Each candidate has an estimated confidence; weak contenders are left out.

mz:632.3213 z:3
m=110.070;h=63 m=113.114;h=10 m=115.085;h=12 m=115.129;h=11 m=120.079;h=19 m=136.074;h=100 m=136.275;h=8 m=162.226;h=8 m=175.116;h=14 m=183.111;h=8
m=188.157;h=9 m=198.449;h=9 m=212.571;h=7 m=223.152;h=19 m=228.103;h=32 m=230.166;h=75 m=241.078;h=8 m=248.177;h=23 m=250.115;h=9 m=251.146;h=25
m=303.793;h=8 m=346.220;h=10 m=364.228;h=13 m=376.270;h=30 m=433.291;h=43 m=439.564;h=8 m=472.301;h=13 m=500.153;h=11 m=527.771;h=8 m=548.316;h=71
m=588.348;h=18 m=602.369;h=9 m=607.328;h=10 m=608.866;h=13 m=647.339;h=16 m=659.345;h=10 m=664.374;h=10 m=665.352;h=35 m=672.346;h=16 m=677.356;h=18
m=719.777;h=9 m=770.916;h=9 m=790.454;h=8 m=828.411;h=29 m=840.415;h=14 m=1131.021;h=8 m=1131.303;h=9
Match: HIIATEYLNYEDGK[+229.1629] (confidence 99%)
Elemental formula: C83[13C]4H132N19[15N]O27; Explained intensity: 62%; Bond coverage: 9 of 13; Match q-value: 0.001; Neutral mass: 1893.942 Da; Order taken from the database: H1-I2, A4-E6, L8-N9
Fragment assignments:
m/z 376.270: y1
m/z 433.291: y2
m/z 548.316: y3
m/z 677.356: y4
m/z 840.415: y5
m/z 251.146: b2
m/z 364.228: b3
m/z 665.352: b6
m/z 828.411: b7
m/z 659.345: y4-H2O
m/z 346.220: b3-H2O
m/z 647.339: b6-H2O
m/z 223.152: a2
m/z 110.070: H immonium
m/z 136.074: Y immonium
m/z 230.166: tag ion

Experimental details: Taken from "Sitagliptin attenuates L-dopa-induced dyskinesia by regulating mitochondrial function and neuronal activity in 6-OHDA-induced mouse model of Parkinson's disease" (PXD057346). The sample was prepared from Mus musculus. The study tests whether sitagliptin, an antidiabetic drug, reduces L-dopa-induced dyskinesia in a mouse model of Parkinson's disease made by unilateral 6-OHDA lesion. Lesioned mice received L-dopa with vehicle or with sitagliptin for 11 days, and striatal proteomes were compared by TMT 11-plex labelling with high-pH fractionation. Experimental condition: run type: fraction series; material: striatum; mixed conditions: vehicle + L-dopa and sitagliptin + L-dopa; fraction: fraction 09. Enzyme: trypsin. Setup: Orbitrap Exploris 240, HCD.